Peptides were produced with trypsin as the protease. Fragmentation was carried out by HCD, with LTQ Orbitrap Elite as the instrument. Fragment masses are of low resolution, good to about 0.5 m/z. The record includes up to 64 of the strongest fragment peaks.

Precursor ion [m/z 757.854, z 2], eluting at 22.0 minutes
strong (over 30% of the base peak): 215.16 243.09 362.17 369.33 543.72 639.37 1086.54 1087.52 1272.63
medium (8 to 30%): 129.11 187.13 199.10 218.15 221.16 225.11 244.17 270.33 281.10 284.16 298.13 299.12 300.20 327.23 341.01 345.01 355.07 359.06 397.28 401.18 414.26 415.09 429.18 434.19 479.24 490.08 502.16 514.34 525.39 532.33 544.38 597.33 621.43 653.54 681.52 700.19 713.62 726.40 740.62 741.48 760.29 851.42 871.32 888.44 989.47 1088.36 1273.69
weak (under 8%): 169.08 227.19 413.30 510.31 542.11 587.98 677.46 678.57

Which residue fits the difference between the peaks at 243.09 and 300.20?
Between the peaks lies a gap of 57.11, matching glycine (G), for which the residue mass is 57.02.

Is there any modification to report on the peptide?
No, nothing to report.

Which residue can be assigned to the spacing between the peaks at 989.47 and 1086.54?
For a gap of 97.07, the match is proline (P), with residue mass 97.05.

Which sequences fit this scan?
IEGEPTQYYSEAK, 0.99

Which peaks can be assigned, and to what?
129.11 = y1-18, 215.16 = a2, 218.15 = y2, 225.11 = b2-18, 243.09 = b2, 300.20 = b3, 401.18 = a4, 429.18 = b4, 434.19 = y4, 543.72 = y9^2+, 597.33 = y5, 760.29 = y6, 888.44 = y7, 989.47 = y8, 1086.54 = y9, 1087.52 = y9 13C, 1272.63 = y11, 1273.69 = y11 13C

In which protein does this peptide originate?
Glucanase (Ccel_1249, B8I0N0, Ruminiclostridium cellulolyticum), residues 469 to 481.